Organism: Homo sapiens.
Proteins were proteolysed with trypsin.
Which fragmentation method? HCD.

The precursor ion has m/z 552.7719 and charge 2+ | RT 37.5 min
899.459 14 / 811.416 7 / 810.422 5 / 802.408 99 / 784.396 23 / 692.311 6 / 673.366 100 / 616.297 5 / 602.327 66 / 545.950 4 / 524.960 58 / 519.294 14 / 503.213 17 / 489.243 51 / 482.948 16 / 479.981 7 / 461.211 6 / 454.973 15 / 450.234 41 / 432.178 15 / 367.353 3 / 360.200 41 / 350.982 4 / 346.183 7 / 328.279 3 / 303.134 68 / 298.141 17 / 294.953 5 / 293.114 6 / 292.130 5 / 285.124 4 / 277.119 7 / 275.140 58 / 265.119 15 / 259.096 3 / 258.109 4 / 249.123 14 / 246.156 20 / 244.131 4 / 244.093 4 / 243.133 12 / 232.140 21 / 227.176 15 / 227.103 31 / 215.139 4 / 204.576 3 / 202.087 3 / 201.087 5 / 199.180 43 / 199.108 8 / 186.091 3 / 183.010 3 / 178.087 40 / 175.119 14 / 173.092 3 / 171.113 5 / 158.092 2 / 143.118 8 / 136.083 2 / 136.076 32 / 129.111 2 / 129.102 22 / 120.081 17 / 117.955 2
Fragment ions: y_1 (175.119) | y_2 (232.140) | y_3 (360.200) | y_4 (489.243) | y_5 (602.327) | y_6 (673.366) | y_7 (802.408) | y_8 (899.459) | y_8++ (450.234) | b_2 (303.134) | b_3 (432.178) | b_4 (503.213) | b_5 (616.297) | y_1-NH3 (158.092) | y_7-H2O (784.396) | b_2-H2O (285.124) | a_1 (178.087) | a_2 (275.140) | internal EA-CO (173.092) | internal PE-CO (199.108) | internal EA (201.087) | internal LE-CO (215.139) | internal PE (227.103) | internal LE (243.133) | internal EQ (258.109) | internal PEA (298.141) | immonium Y (136.076)
Leading candidate: (+42.01)-YPEALEQGR (99%)
Theoretical neutral mass: 1103.5247 Da; Matched intensity: 68%; Cleavages seen: 8 of 8; Source protein: Interleukin-36 gamma (IL36G, Q9NZH8); Location: 63-71; Taxon: Homo sapiens; Residues the ladder does not order: none